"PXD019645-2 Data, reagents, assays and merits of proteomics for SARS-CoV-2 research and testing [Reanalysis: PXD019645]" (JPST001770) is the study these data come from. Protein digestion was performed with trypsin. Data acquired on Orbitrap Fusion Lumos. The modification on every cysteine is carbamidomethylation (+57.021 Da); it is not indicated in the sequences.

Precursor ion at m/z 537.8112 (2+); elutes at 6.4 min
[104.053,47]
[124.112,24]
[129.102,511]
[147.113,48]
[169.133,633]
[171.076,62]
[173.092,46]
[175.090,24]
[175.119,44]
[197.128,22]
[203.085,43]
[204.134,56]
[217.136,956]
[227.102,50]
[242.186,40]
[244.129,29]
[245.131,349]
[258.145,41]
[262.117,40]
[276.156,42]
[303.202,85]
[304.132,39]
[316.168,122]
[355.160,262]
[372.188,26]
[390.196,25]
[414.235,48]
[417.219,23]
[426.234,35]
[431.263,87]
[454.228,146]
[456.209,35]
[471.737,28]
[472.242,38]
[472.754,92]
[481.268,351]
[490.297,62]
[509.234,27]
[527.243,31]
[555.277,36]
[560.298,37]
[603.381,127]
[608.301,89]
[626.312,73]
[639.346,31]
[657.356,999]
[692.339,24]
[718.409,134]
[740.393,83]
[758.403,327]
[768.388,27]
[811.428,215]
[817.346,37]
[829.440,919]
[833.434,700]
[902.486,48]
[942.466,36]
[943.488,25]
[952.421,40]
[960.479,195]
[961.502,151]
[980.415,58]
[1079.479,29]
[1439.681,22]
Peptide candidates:
* IKDDLTTIR (99%)
Mods: none | Mass error: -0.2 ppm | Cleavages seen: 6 of 8 | Neutral mass: 1073.608 Da | Order taken from the database: T6-I8
Marked peaks: 175.12 y(1), 242.19 b(2), 417.22 y(7)(2+), 454.23 b(4)-18, 472.24 b(4), 472.75 y(8)-17(2+), 481.27 y(8)(2+), 490.30 y(4), 603.38 y(5), 718.41 y(6), 833.43 y(7)
Looks chimeric with: HRHPECYVCTDCGTNLK/4 at m/z 537.48, with 147.11 y(1), 692.34 y(6), 817.35 b(6), 980.42 b(7), 1079.48 b(8)